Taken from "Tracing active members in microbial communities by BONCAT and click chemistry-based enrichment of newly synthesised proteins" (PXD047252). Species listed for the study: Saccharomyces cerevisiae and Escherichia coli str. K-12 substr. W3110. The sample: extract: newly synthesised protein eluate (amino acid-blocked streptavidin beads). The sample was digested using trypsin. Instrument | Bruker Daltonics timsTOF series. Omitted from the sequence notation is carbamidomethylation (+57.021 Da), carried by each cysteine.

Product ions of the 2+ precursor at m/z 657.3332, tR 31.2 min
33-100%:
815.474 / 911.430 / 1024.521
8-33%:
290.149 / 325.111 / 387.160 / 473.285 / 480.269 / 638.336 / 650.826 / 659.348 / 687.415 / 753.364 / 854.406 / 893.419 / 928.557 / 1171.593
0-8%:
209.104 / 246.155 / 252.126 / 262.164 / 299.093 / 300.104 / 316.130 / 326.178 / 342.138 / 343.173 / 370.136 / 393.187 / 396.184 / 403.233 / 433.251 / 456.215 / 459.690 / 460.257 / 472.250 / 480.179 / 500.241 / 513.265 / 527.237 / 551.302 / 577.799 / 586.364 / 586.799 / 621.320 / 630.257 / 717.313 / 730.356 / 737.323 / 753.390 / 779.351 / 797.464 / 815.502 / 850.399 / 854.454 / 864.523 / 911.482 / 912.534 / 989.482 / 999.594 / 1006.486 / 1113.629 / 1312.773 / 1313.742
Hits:
#1 [Carbamyl]-VFLGTDSAPHAR (prob. 0.80)
What each peak is:
246.155,y2
480.269,y4
551.302,y5
638.336,y6
753.364,y7
854.406,y8
911.430,y9
456.215,y9++
1024.521,y10
1171.593,y11
290.149,b2
403.233,b3
460.257,b4
621.320,y6-NH3
893.419,y9-H2O
209.104,int. HA
393.187,int. SAPH